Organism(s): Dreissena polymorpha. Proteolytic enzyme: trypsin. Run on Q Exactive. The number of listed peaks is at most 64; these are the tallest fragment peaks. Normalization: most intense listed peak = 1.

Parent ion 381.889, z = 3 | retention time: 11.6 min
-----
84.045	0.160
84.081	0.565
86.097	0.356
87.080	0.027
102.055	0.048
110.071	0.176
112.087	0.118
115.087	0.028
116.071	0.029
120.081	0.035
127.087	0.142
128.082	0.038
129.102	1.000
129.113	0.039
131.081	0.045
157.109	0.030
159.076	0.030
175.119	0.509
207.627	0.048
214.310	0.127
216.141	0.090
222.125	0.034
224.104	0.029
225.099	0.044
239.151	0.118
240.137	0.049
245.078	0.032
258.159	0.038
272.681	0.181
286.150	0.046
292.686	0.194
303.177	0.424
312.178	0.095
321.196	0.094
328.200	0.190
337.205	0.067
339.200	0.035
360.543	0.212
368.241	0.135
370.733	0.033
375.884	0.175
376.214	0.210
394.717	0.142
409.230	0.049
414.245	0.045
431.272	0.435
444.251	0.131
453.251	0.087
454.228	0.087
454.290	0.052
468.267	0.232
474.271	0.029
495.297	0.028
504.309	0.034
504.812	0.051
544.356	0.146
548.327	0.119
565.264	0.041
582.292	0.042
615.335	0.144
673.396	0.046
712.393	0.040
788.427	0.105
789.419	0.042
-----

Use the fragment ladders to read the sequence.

For precursor m/z 381.889 and charge 3+: neutral mass 1142.645 Da.

y ladder from the C-terminus, baseline water + proton = 19.018:
y1 175.119: +156.101 = R
y2 303.177: +128.058 = Q
y3 431.272: +128.095 = K
y4 544.356: +113.084 = L/I
y5 673.396: +129.040 = E
y6 788.427: +115.031 = D
From the last y ion up to MH+: 355.23 = a gap, not read here

Together the steps give {355.23}DELKQR, with each open stretch written as its mass. Leu and Ile weigh the same, so both are written L.

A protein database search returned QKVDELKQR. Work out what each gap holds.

- QKV: calculated 355.222, observed 355.23
The whole peptide comes to 1142.641 Da, against 1142.645 measured.

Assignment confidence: almost certain, 99%
Fragment matches: 84.045 (imm E-H2O), 84.081 (imm K-NH3), 86.097 (imm L/I), 102.055 (imm E), 112.087 (imm R-NH3), 120.081 (b2-H2O 2+), 129.113 (imm R), 157.109 (y1-H2O), 175.119 (y1), 207.627 (y3-NH3 2+), 216.141 (y3 2+), 239.151 (b2-H2O), 240.137 (b2-NH3), 245.078 (internal DE), 272.681 (y4 2+), 286.150 (y2-NH3), 303.177 (y2), 328.200 (y5-H2O 2+), 337.205 (y5 2+), 339.200 (b3-NH3), 375.884 (p-H2O 3+), 376.214 (p-NH3 3+), 394.717 (y6 2+), 414.245 (y3-NH3), 431.272 (y3), 444.251 (y7 2+), 454.228 (b4-NH3), 544.356 (y4), 582.292 (b5-H2O), 673.396 (y5), 788.427 (y6)